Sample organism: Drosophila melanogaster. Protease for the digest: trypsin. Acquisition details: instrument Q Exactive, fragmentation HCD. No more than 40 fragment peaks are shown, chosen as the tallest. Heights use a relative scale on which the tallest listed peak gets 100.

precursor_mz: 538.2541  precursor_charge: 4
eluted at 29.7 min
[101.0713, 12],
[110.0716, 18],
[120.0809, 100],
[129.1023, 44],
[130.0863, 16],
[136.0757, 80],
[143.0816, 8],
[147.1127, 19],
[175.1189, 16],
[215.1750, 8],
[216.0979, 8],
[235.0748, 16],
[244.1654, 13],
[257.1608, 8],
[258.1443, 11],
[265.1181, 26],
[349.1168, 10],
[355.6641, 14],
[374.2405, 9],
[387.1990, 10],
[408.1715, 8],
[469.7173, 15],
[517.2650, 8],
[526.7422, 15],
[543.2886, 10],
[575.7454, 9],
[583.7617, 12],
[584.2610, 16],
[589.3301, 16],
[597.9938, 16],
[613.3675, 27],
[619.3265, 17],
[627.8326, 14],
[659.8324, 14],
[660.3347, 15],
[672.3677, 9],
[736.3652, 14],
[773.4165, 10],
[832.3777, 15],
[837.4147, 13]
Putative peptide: KGGAGHSDLDNNFTM(+15.99)SQVQK
Confidence: probable, 90%
Mods: oxidation on M15; Calculated monoisotopic mass: 2148.9858 Da; Mass error: +0.7 ppm; Intensity explained: 52%; Cleavages seen: 9 of 19; From protein: ATP-binding cassette sub-family F member 1 (Dmel\CG1703, Q9VYW4); Position in protein: 319-338; Taxon: Drosophila melanogaster; Stretches of unproven order: K1-D8, L9-D10, S16-Q17, V18-Q19
Ions assigned: 147.1127 y1, 374.2405 y3, 589.3301 y5, 736.3652 y6, 837.4147 y7, 355.6641 b8^2+, 469.7173 b10^2+, 526.7422 b11^2+, 583.7617 b12^2+, 129.1023 y1-18, 130.0863 y1-17, 257.1608 y2-18, 258.1443 y2-17, 672.3677 y6-64, 773.4165 y7-64, 101.0713 imm. Q, 110.0716 imm. H, 120.0809 imm. F, 584.2610 b12^2+ iso1